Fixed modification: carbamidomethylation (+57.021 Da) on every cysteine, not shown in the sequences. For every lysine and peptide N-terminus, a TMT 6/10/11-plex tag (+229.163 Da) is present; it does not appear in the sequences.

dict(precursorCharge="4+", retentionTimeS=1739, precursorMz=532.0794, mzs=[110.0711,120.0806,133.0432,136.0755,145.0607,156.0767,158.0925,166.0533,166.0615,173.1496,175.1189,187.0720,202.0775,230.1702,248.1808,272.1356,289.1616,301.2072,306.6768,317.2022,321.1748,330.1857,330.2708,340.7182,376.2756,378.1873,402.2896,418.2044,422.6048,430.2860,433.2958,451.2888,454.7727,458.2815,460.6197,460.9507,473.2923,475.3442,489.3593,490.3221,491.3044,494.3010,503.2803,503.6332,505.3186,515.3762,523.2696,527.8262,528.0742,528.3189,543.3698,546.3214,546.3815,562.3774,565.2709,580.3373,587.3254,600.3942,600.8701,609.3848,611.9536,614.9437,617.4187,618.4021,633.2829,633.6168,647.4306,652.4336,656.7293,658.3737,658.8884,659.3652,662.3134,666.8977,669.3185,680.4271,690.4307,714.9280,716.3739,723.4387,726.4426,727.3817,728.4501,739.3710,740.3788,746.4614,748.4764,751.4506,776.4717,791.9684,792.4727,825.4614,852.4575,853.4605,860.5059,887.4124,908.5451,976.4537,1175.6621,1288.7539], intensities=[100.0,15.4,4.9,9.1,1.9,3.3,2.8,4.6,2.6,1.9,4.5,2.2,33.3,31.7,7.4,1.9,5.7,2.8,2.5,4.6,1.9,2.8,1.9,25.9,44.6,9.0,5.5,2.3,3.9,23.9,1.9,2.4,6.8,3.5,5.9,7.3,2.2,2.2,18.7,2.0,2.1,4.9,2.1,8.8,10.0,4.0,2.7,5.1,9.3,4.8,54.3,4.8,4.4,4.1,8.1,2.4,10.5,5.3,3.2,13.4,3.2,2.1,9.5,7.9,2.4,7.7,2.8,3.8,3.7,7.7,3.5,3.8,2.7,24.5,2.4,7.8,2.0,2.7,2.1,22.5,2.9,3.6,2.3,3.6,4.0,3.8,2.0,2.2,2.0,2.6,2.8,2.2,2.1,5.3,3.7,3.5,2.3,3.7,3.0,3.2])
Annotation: 376.2756 (y1 +K), 489.3593 (y2 +L), 617.4187 (y3 +Q), 746.4614 (y4 +E), 860.5059 (y5 +N), 609.3848 (y6++ +K), 666.8977 (y7++ +D), 723.4387 (y8++ +L), 791.9684 (y9++ +H), 528.3189 (y9+++), 317.2022 (b1 +S), 430.2860 (b2 +I), 543.3698 (b3 +I), 680.4271 (b4 +H), 340.7182 (b4++), 908.5451 (b6 +LD), 454.7727 (b6++), 422.6048 (b7+++ +K), 690.4307 (b8++ +N), 460.6197 (b8+++), 503.6332 (b9+++ +E), 546.3214 (b10+++ +Q), 600.3942 (y3-NH3), 728.4501 (y4-H2O), 600.8701 (y6-NH3++), 714.9280 (y8-NH3++), 402.2896 (a2), 515.3762 (a3), 652.4336 (a4), 527.8262 (p-NH3++++), 473.2923 (internal DK), 716.3739 (internal DKNE), 110.0711 (imm(H)), 230.1702 (whole tag), 460.9507 (b8+++ 13C), 528.0742 (p-NH3++++ 13C), 792.4727 (y9++ 13C)
Call: SIIHLDKNEQLK (0.99)
Modifications: only the fixed ones
Bonds covered: 11 of 11
Precursor neutral mass: 2124.288 Da

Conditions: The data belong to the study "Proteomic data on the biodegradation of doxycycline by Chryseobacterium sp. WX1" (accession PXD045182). This sample is of Chryseobacterium sp. P567 origin. The sample: strain: WX1; material: cells; time: 24 h; medium: doxycycline degradation medium. The digesting enzyme was trypsin. Mass spectrometer Orbitrap Exploris 480, fragmentation HCD.